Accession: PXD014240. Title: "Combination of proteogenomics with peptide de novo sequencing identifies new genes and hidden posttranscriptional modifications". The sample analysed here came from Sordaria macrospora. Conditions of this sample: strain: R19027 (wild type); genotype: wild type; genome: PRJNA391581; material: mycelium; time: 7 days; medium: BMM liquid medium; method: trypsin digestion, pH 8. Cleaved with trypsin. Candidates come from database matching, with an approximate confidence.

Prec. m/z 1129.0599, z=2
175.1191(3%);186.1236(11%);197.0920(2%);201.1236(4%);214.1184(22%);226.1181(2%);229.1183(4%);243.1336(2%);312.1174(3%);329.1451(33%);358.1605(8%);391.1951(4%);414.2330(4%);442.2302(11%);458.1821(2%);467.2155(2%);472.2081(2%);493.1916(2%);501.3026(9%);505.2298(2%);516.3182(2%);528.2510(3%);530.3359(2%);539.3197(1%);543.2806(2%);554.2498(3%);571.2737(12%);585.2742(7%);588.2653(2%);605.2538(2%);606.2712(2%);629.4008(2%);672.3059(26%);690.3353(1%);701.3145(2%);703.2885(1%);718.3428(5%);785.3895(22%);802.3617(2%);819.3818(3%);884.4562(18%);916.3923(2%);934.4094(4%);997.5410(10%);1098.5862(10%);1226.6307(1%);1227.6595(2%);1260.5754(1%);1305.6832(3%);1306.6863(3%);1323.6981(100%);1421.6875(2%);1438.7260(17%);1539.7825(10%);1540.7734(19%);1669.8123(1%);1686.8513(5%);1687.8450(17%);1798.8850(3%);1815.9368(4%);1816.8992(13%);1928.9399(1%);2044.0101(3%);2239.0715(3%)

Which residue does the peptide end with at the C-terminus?
Arginine (R)

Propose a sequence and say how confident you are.
NVDIEFTDPQTLVISGHSER - very strong, 99%

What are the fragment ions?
{"y1": 175.1191, "a2": 186.1236, "b2-NH3": 197.0920, "internal IS": 201.1236, "b2": 214.1184, "internal PQ": 226.1181, "internal DI": 229.1183, "internal IE": 243.1336, "b3-NH3": 312.1174, "b3": 329.1451, "internal DIE": 358.1605, "y3": 391.1951, "a4": 414.2330, "b4": 442.2302, "internal EFTD": 493.1916, "internal DIEF": 505.2298, "y4": 528.2510, "internal PQTLV": 539.3197, "a5": 543.2806, "b5-NH3": 554.2498, "b5": 571.2737, "y5": 585.2742, "y6": 672.3059, "b6-NH3": 701.3145, "b6": 718.3428, "y7": 785.3895, "b7-NH3": 802.3617, "b7": 819.3818, "y8": 884.4562, "b8-H2O": 916.3923, "b8": 934.4094, "y9": 997.5410, "y10": 1098.5862, "b11": 1260.5754, "y12-H2O": 1305.6832, "y12-NH3": 1306.6863, "y12": 1323.6981, "y13-NH3": 1421.6875, "y13": 1438.7260, "y14": 1539.7825, "y15-NH3": 1669.8123, "y15": 1686.8513, "y18": 2044.0101}